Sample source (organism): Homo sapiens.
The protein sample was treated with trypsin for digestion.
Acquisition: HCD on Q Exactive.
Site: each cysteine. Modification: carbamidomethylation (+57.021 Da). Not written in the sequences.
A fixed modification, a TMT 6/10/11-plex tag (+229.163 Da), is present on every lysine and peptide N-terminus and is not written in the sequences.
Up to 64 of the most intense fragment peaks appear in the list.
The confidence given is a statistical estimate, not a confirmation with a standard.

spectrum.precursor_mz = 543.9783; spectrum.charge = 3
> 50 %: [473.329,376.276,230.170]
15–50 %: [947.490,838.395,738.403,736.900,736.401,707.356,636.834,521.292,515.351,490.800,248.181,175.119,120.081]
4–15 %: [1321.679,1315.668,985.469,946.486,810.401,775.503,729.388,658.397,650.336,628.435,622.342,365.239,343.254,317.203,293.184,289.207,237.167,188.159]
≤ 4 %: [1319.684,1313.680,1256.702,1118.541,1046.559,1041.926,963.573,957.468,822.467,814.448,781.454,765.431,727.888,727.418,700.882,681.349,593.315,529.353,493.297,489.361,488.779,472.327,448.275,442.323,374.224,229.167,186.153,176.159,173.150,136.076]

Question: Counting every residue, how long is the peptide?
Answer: 10 residues.

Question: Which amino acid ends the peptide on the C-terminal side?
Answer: Lysine, symbol K.

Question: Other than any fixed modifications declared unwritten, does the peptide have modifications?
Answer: No reportable modification.

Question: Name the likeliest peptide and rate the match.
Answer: {"SGFEGMFIRK": 0.99}

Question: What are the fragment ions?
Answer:
120.081  imm. F
230.170  tag ion
289.207  a1+
317.203  b1+
374.224  b2+
376.276  y1+
490.800  y6++
493.297  a3+
515.351  y2-NH3+
521.292  b3+
622.342  a4+
628.435  y3-NH3+
650.336  b4+
707.356  b5+
775.503  y4-NH3+
810.401  a6+
838.395  b6+
957.468  a7+
963.573  y6-NH3+
985.469  b7+
1256.702  y8+
Looks chimeric with: LVSESSDVLPK [z=3] - b2+ 442.323, y2+ 473.329, b3+ 529.353, b4+ 658.397, b7+ 947.490, b8+ 1046.559